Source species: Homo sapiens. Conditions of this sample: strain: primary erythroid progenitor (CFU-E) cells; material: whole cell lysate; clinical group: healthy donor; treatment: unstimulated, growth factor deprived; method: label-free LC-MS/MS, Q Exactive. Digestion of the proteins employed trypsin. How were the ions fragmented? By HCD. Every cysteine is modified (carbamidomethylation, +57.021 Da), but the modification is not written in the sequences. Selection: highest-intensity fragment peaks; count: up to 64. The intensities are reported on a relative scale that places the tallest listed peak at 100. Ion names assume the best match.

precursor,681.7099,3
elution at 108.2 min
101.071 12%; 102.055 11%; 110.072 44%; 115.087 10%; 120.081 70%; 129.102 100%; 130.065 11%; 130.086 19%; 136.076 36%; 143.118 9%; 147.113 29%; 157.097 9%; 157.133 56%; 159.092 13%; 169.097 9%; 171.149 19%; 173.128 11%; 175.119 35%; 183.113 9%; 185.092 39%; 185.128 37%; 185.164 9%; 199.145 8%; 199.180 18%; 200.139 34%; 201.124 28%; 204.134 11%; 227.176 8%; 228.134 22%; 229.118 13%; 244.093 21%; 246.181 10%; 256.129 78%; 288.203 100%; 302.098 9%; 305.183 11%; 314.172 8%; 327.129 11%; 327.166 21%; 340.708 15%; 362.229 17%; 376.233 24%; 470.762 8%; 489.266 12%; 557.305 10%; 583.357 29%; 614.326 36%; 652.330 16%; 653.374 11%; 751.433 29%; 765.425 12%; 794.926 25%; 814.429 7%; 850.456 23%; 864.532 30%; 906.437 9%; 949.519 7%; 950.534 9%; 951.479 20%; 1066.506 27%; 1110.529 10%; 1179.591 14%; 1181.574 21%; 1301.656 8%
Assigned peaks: 147.11 = y1 +K, 246.18 = y2 +V, 489.27 = y4 +NE, 652.33 = y5 +Y, 951.48 = y8 +GEL, 1066.51 = y9 +D, 1179.59 = y10 +I, 157.10 = b2 +VG, 583.36 = b6, 340.71 = b7(2+) +P, 864.53 = b9 +AI, 130.09 = y1-NH3, 129.10 = a2, 302.10 = int DGE, 101.07 = Q immonium, 102.06 = E immonium, 136.08 = Y immonium
Potential peptides:
#1 VGLKGQPAIIDGELYNEVK, 99%
Modifications: none
Mass error: +1.5 ppm
Share of listed intensity explained: 28%
Protein match: Nuclear migration protein nudC (NUDC, Q9Y266)
Residues: 209-227
Measured neutral mass: 2042.108 Da
Residues the ladder does not order: V1-G2, L3-Q6, A8-I9, G12-L14, N16-E17